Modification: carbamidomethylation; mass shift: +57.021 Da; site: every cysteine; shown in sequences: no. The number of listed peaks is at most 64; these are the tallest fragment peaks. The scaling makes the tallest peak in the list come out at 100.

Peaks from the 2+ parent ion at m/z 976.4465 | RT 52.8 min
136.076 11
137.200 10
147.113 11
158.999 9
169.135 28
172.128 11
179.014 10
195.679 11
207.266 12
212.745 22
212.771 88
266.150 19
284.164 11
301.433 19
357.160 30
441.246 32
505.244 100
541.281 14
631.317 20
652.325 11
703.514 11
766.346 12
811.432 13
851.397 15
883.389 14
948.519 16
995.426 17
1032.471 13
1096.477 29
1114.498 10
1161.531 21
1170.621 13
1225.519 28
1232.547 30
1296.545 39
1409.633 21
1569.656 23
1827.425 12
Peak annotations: 147.11 [y1]; 266.15 [b3-H2O]; 284.16 [b3]; 357.16 [int(PVC)]; 505.24 [y5]; 541.28 [int(PVCLA)]; 766.35 [y7]; 883.39 [y16++]; 995.43 [y9]; 1096.48 [y10]; 1225.52 [y11]; 1296.55 [y12]; 1409.63 [y13]; 1569.66 [y14]
Best match: VSPVCLAETNDNFP[Oxidation]GGMK - moderate, 65% or VSPVCLAETNDNFPGGM[Oxidation]K - very weak, 35%
Precursor neutral mass: 1950.878 Da

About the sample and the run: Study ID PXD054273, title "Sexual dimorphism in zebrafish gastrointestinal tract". The origin of the sample is Danio rerio. Sample conditions: material: gastrointestinal tract. The digesting enzyme was trypsin. How were the spectra acquired? On Q Exactive HF, using HCD.